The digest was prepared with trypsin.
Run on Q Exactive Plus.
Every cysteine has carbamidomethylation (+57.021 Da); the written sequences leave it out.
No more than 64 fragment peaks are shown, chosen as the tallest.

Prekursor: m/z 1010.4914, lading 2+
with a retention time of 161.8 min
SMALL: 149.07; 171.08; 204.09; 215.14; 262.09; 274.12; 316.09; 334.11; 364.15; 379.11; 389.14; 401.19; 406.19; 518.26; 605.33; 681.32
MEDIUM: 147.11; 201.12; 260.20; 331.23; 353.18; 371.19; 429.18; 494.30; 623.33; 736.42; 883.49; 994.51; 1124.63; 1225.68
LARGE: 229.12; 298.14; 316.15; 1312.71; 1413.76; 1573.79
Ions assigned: y1 = 147.11 | y2 = 260.20 | y3 = 331.23 | y4 = 494.30 | y5 = 623.33 | y6 = 736.42 | y7 = 883.49 | y9 = 1124.63 | y10 = 1225.68 | y11 = 1312.71 | y12 = 1413.76 | y13 = 1573.79 | b2 = 229.12 | b3 = 316.15 | y5-H2O = 605.33 | y8-NH3 = 994.51 | b3-H2O = 298.14 | b4-H2O = 429.18 | a2 = 201.12 | internal TL = 215.14 | internal CT = 262.09 | internal DSM-H2O = 316.09 | internal DSM = 334.11 | internal EYA = 364.15 | internal SMC = 379.11 | internal LEY = 406.19 | internal QFLE = 518.26
Best candidate: LDSMCTSTLQFLEYALK
Confidence in the match: 99%
Alternative assignments: nothing close
Formula: C89H142N20O29S2
Monoisotopic mass: 2018.9693 Da
Error: -0.5 ppm
Bonds covered: 14 of 16
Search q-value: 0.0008
Neutral mass: 2018.968 Da